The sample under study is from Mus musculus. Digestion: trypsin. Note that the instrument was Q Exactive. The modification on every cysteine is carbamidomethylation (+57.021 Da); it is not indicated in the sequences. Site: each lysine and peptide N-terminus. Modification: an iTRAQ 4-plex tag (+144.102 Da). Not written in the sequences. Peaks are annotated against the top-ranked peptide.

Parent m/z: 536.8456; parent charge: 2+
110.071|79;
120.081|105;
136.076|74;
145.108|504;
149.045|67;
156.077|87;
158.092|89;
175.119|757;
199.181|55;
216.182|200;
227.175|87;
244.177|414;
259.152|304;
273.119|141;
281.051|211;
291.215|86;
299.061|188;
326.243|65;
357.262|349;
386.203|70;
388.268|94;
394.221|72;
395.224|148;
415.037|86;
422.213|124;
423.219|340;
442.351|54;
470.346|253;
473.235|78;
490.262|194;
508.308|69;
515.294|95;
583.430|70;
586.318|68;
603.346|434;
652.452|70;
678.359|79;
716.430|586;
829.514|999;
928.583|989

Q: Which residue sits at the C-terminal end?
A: Arginine (R)

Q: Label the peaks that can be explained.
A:
145.108 cleaved tag
158.092 y_1-NH3
175.119 y_1
199.181 int II-CO
216.182 a_1
227.175 int II
244.177 b_1
273.119 y_2-NH3
357.262 b_2
386.203 y_3-NH3
442.351 a_3
470.346 b_3
473.235 y_4-NH3
490.262 y_4
583.430 b_4
586.318 y_5-NH3
603.346 y_5
652.452 b_5-H2O
716.430 y_6
829.514 y_7

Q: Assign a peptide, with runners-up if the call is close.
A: VIILSLDR
Confidence: 99%

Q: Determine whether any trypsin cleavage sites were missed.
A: Zero.

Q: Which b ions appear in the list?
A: b1, b2, b3 and b4.

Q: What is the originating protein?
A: Eukaryotic translation initiation factor 4 gamma 2 (Eif4g2, Q62448), residues 584 to 591.